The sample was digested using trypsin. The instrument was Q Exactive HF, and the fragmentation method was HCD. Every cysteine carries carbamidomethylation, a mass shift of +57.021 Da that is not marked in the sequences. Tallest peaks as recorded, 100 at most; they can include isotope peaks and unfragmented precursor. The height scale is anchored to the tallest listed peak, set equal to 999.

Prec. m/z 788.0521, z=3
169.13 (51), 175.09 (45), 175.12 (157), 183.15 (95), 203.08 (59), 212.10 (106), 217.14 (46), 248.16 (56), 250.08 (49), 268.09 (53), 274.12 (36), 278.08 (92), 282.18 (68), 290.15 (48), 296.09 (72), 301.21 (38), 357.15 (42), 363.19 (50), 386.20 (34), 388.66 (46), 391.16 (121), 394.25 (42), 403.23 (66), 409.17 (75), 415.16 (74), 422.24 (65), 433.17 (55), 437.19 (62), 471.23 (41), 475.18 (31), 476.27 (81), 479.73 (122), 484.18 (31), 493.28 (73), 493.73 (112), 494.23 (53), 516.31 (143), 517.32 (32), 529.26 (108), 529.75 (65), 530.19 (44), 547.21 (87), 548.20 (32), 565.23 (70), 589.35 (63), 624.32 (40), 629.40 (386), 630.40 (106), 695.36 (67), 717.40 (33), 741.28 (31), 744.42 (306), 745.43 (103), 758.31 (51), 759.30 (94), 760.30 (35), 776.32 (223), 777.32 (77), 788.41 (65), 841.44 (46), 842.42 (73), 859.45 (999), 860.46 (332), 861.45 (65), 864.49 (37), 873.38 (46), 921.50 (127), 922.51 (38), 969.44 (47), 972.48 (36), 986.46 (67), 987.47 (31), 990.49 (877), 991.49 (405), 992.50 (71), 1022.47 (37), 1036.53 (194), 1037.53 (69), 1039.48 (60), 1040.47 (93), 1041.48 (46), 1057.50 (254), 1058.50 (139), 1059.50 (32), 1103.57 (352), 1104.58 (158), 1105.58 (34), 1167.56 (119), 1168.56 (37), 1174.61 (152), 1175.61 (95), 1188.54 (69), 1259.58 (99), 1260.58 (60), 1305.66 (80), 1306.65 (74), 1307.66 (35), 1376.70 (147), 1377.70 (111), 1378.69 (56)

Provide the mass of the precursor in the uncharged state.
M = (m/z − 1.00728) × 3 = 2361.134 Da.

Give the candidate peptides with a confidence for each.
EGYTNPNPIAMALMDDILLDR
Conf.: secure, 99%

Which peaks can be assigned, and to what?
internal AM-CO at 175.09, y1 at 175.12, internal AM at 203.08, internal NP at 212.10, internal AMA at 274.12, internal PIA at 282.18, y2 at 290.15, y3-NH3 at 386.20, y3 at 403.23, internal PNPI at 422.24, b4-H2O at 433.17, internal LMDD at 475.18, internal PNPIA at 493.28, y4 at 516.31, y4 M+1 at 517.32, b5-H2O at 547.21, b5-NH3 at 548.20, b5 at 565.23, internal PNPIAM at 624.32, y5 at 629.40, y5 M+1 at 630.40, y6 at 744.42, y6 M+1 at 745.43, b7-H2O at 758.31, b7-NH3 at 759.30, b7-NH3 M+1 at 760.30, b7 at 776.32, b7 M+1 at 777.32, y7-H2O at 841.44, y7-NH3 at 842.42, y7 at 859.45, y7 M+1 at 860.46, b8 at 873.38, b9-NH3 at 969.44, y8-H2O at 972.48, b9 at 986.46, b9 M+1 at 987.47, y8 at 990.49, y8 M+1 at 991.49, y8 M+2 at 992.50, b10-H2O at 1039.48, b10-NH3 at 1040.47, b10-NH3 M+1 at 1041.48, b10 at 1057.50, b10 M+1 at 1058.50, b10 M+2 at 1059.50, y9 at 1103.57, y9 M+1 at 1104.58, y9 M+2 at 1105.58, y10 at 1174.61, y10 M+1 at 1175.61, b11 at 1188.54, b12 at 1259.58, b12 M+1 at 1260.58, y11 at 1305.66, y12 at 1376.70, y12 M+1 at 1377.70, y12 M+2 at 1378.69

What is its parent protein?
TonB-dependent receptor, plug (PBR_0363, D8DY14), residues 432 to 452.

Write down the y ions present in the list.
y1, y2, y3, y4, y5, y6, y7, y8, y9, y10, y11 and y12.

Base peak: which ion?
The annotation at m/z 859.45 is y7, which stands for the last 7 residues (DDILLDR), charge 1+.

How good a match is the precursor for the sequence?
Error 0.0 ppm vs. calculated m/z 788.0521.